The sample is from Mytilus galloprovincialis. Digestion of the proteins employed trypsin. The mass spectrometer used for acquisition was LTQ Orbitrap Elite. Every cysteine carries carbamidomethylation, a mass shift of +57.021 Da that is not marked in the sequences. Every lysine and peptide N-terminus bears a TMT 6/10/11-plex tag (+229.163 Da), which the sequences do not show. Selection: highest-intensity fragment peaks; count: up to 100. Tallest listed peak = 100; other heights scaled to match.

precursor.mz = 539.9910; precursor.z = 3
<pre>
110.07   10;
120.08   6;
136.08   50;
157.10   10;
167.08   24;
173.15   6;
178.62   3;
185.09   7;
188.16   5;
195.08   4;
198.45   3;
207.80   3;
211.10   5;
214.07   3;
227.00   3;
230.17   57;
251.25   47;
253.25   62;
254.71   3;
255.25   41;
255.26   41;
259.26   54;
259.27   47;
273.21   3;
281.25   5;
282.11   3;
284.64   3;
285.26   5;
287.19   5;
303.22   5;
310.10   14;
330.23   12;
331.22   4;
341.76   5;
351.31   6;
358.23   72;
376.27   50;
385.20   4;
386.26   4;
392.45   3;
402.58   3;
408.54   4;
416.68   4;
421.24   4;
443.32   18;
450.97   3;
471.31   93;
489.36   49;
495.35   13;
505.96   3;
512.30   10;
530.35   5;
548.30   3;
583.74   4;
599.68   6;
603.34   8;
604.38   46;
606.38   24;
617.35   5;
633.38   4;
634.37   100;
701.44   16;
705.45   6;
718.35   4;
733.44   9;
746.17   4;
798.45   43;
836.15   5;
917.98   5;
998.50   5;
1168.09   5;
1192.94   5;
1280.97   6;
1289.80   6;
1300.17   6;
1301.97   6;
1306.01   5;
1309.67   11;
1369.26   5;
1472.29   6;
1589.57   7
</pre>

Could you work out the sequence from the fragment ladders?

The precursor, m/z 539.9910 with charge state 3+, has neutral mass 1616.951 Da.

y ions, from the C-terminus, starting at water plus a proton (19.018):
y1 376.27: +357.25 = K(+229.16)
y2 489.36: +113.09 = L/I
y3 604.38: +115.02 = D
y4 701.44: +97.06 = P
Subtracting the last y ion from MH+: 916.52 = a gap that this step does not resolve

The b series is read from the N-terminus and starts from a proton (1.007):
b1 358.23: +357.22 = Q with the terminal +229.16
b2 471.31: +113.08 = L/I
b3 634.37: +163.06 = Y
b4 733.44: +99.07 = V

The complement of y 701.44 lies 184.09 from b 733.44: a gap (could be P + S, in either order)

Partial sequence: QLYV<184.09>PDLK. L stands for leucine or isoleucine, which have the same mass.

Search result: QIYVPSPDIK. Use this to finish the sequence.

184.09 = PS (calculated 184.085)
Calculated mass 1616.954 Da; observed 1616.951 Da.

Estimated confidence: 99%
Marked peaks:
  136.08 immonium Y
  157.10 int PS-CO
  167.08 int PS-H2O
  185.09 int PS
  230.17 whole tag
  330.23 a(1)
  358.23 b(1)
  376.27 y(1)
  443.32 a(2)
  471.31 b(2)
  489.36 y(2)
  604.38 y(3)
  606.38 a(3)
  617.35 b(3)-NH3
  634.37 b(3)
  701.44 y(4)
  705.45 a(4)
  733.44 b(4)